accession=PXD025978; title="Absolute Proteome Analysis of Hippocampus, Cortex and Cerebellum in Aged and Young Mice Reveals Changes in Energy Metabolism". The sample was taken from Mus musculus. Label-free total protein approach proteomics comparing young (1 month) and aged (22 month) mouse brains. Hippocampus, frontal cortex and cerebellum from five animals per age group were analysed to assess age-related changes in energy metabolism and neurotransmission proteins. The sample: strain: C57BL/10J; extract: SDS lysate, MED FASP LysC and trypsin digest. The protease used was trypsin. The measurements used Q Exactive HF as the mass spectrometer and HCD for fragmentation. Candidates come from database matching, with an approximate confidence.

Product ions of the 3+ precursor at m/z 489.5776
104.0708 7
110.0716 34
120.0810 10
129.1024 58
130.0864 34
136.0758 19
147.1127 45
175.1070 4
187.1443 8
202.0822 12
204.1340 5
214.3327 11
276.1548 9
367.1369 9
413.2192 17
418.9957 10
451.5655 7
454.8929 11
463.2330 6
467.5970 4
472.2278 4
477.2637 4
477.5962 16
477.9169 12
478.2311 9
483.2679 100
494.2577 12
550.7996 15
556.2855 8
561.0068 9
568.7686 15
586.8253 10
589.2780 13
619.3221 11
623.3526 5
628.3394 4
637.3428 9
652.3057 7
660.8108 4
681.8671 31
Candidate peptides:
  NDHLNVRPSCPSK, probability 0.90
Modifications: none | Theoretical neutral mass: 1465.7096 Da | Precursor mass error: +0.9 ppm | Matched intensity: 43% | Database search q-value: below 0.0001 | Source protein: A-kinase anchor protein SPHKAP (Sphkap, Q6NSW3) | Neutral mass: 1465.711 Da
Identified fragments: 147.11 = y1, 494.26 = y9^2+, 550.80 = y10^2+, 413.22 = y11^3+, 451.57 = y12^3+, 367.14 = b3, 568.77 = b10^2+, 660.81 = b12^2+, 129.10 = y1-H2O, 130.09 = y1-NH3, 202.08 = a2, 110.07 = imm. H